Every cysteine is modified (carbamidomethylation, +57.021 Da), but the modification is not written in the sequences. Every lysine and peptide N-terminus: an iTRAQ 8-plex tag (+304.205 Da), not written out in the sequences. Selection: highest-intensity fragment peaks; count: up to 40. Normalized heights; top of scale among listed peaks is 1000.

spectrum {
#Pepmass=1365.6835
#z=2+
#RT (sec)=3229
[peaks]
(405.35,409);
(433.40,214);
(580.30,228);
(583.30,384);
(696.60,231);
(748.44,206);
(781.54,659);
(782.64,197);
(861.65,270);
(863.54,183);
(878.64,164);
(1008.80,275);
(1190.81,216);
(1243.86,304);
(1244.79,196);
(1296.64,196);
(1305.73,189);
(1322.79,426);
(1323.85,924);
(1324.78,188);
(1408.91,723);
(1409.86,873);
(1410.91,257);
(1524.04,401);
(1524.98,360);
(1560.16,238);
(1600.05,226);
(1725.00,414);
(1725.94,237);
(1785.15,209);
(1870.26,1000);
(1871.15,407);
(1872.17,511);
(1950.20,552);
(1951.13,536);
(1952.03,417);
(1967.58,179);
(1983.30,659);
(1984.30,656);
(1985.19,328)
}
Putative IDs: {"GAFSNPESLDLYRDIPELQDF": 0.90}
Mods: only the fixed ones
Calculated mass: 2729.3491 Da
Share of listed intensity explained: 56%
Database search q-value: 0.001
Protein match: Acetoacetyl-CoA synthetase (Aacs, Q9JMI1)
Interpreted peaks: 748.44 y6, 1408.91 y11, 1524.04 y12, 1950.20 y16, 433.40 b2, 580.30 b3, 781.54 b5, 878.64 b6, 1322.79 b10, 1870.26 b14, 1983.30 b15, 1190.81 b9-NH3, 1305.73 b10-NH3, 405.35 a2, 861.65 y7 or b6-NH3, 782.64 b5 M+1, 1524.98 y12 M+1, 1871.15 b14 M+1, 1951.13 y16 M+1, 1984.30 b15 M+1

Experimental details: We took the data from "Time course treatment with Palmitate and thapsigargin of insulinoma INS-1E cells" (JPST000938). Organism: Rattus rattus. The peptides come from proteins digested with trypsin. The fragmentation method was CID, and the measurements were made on LTQ Orbitrap Velos. Fragment m/z values are accurate only to about 0.5.